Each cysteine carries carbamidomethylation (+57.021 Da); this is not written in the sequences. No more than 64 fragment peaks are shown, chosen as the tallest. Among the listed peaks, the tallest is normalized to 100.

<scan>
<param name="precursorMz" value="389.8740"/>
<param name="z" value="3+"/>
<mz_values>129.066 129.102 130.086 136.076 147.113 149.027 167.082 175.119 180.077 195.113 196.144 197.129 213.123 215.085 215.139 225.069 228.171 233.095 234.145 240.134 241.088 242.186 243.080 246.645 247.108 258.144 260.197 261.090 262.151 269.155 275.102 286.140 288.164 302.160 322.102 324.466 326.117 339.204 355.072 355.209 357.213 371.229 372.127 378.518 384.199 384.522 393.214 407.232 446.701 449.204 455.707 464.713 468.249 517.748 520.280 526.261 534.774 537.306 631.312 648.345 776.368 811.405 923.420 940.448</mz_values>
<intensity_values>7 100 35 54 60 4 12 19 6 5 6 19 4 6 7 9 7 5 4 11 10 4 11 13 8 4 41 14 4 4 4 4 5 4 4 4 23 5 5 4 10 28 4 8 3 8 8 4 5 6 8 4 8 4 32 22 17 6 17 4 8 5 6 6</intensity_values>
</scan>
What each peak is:
129.102,y1-H2O
130.086,y1-NH3
136.076,Y immonium
147.113,y1
228.171,b2
233.095,ME-CO internal
240.134,KE-H2O internal
242.186,y2-H2O
243.080,ME-H2O internal
258.144,KE internal
260.197,y2
261.090,ME internal
339.204,b3-H2O
357.213,b3
371.229,y3-H2O
384.199,prec-NH3(3+)
520.280,b4
526.261,y8-NH3(2+)
534.774,y8(2+)
631.312,b5-NH3
811.405,y6
923.420,y7-NH3
940.448,y7
Sequence: VKEYQMELK, 99%
Mods: none
Elemental formula: C52H86N12O16S
Monoisotopic mass: 1166.6005 Da
Mass error: -0.3 ppm
Share of listed intensity explained: 63%
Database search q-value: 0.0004
Source protein: DNA repair protein RAD50 (RAD50, Q92878)
Protein positions: 203-211
Organism: Homo sapiens
Precursor neutral mass: 1166.600 Da

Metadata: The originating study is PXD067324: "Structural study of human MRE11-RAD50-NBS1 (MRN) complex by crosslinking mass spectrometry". The biological source of the sample is Homo sapiens. Crosslinking mass spectrometry of purified recombinant human MRE11-RAD50-NBS1 (MRN) complex bound to DNA in the presence of ATM, to support cryo-EM structural models of DNA end sensing. One crosslinked gel sample was injected twice with two stepped collision energy settings. Enzymatic digestion was performed using trypsin. Instrument = Orbitrap Exploris 480. Peaks come from MaxQuant's processed lists, in which most multiply charged fragments are given as 1+.